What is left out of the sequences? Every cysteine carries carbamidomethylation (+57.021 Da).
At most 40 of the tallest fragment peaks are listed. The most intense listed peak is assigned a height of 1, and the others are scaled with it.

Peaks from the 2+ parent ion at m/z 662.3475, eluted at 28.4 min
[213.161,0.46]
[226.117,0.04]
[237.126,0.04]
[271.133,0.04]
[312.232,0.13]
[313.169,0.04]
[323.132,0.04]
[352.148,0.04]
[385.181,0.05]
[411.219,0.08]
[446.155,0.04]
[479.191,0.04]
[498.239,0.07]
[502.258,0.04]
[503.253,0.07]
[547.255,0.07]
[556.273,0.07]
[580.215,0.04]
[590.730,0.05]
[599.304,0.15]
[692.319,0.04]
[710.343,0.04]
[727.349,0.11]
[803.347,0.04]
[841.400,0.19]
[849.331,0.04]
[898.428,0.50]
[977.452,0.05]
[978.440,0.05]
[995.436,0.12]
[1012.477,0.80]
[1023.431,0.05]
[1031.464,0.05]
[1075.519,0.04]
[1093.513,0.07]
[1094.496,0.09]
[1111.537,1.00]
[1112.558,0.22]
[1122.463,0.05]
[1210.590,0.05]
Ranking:
- IVVNGNQTSTYK (0.99)
Modifications: none
Elemental formula: C57H94N16O20
Precursor mass error: -1.9 ppm
Explained intensity: 76%
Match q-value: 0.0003
Precursor neutral mass: 1322.680 Da
Identified fragments:
y3: 411.219
y5: 599.304
y6: 727.349
y7: 841.400
y8: 898.428
y9: 1012.477
y10: 1111.537
y10^2+: 556.273
y11: 1210.590
b2: 213.161
b3: 312.232
y6-17: 710.343
y9-17: 995.436
y10-18: 1093.513
y10-17: 1094.496
internal STY: 352.148
internal VNGN: 385.181

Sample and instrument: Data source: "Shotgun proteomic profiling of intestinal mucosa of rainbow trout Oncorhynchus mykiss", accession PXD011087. This one is from Oncorhynchus mykiss. Conditions of this sample: material: posterior intestinal mucosa; treatment: Yersinia ruckeri biotype 2 (A7959-11) bath exposure; time: 3 days post exposure; extract: FASP tryptic digest. Cleaved with trypsin. The data come from TripleTOF 5600.